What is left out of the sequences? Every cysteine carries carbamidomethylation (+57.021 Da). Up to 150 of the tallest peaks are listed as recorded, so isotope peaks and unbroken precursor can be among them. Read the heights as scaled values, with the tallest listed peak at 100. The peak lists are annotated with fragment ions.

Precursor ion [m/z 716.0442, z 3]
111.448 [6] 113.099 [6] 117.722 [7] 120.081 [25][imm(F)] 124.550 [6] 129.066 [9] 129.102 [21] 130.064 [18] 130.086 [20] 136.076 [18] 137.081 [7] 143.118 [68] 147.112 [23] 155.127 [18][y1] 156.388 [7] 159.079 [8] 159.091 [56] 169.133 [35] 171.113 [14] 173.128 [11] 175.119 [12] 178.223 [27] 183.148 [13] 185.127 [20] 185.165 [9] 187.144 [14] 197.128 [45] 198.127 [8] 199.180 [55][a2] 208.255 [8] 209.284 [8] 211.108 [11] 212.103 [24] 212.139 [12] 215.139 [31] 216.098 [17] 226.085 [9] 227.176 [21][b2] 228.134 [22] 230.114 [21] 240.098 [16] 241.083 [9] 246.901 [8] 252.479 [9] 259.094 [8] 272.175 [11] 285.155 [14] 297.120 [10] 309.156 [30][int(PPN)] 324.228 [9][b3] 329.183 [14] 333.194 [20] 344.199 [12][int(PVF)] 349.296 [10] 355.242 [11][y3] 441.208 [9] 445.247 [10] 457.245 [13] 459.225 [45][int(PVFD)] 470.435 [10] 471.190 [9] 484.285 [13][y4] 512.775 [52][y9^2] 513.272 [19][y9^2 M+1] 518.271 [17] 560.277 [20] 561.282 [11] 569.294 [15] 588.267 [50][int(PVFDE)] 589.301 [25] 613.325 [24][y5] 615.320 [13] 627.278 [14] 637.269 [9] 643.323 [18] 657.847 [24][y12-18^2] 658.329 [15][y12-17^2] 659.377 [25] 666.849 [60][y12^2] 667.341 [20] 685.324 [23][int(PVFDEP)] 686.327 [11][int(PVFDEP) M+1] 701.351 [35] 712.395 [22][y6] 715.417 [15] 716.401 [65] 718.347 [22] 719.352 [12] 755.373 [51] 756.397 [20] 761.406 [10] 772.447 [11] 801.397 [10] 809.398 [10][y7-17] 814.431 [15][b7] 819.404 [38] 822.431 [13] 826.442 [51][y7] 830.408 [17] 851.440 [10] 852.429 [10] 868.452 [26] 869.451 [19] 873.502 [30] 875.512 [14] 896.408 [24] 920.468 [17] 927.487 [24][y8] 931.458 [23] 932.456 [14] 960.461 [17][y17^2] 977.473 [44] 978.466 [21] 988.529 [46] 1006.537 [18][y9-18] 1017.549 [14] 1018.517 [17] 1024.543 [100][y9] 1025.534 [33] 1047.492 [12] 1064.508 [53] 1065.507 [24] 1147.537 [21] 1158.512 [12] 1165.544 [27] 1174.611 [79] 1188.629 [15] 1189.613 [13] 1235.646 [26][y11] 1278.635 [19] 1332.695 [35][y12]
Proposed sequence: ILPVFDEPPNPTNVEESLK(+8.01) (confident, 99%)
Mods: a heavy SILAC label on K19
Elemental formula: C91[13C]6H152N20[15N]2O32
Theoretical neutral mass: 2145.1085 Da
Explained intensity: 30%
Bond coverage: 12 of 18
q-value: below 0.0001
Source protein: Tropomodulin-3 (TMOD3, Q9NYL9)
Protein positions: 173-191
Neutral mass: 2145.111 Da
Order not shown by the fragments: V4-E7, P9-N10, S17-L18

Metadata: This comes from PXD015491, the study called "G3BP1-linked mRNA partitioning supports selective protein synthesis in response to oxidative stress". Species: Homo sapiens. Sample details: strain: PC-3; material: cells; extract: streptavidin pull-down of APEX-biotinylated proteins; silac mix: light empty-vector APEX control and heavy APEX-G3BP1. The protein sample was treated with trypsin for digestion. The instrument was Orbitrap Fusion Lumos, and the fragmentation method was HCD.